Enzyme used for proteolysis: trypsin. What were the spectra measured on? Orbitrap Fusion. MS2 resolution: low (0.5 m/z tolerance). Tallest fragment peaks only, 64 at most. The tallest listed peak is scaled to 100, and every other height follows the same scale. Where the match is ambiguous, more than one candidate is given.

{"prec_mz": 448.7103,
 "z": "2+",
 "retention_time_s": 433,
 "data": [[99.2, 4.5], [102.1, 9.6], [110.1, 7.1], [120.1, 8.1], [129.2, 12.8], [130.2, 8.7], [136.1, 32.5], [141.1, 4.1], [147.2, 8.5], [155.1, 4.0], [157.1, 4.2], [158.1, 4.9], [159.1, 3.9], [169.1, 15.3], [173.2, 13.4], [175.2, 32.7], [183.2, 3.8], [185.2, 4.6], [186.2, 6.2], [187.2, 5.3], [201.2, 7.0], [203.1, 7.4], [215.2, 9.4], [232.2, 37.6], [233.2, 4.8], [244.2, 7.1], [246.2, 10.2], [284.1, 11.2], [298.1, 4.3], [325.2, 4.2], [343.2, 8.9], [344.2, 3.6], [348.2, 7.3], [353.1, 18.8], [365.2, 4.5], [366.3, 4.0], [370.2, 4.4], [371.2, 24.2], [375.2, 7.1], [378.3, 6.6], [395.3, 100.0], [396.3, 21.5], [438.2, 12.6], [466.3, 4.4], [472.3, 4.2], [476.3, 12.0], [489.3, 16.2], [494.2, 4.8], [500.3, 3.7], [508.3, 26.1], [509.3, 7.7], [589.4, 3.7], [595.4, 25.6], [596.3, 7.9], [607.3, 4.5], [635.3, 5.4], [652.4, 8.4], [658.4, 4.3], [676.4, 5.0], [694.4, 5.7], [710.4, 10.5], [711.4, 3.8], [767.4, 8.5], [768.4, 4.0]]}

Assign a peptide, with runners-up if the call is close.
EGDSLYGR
Estimated probability: 99%

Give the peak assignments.
102.1 = a1 | 136.1 = immonium Y | 158.1 = y1-17 | 169.1 = b2-18 | 175.2 = y1 | 187.2 = b2 | 215.2 = y2-17 | 232.2 = y2 | 284.1 = b3-18 | 371.2 = b4-18 | 378.3 = y3-17 | 395.3 = y3 | 396.3 = y3 iso1 | 508.3 = y4 | 509.3 = y4 iso1 | 595.4 = y5 | 596.3 = y5 iso1 | 694.4 = a7 | 710.4 = y6 | 711.4 = y6 iso1 | 767.4 = y7 | 768.4 = y7 iso1

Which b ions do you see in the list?
b2.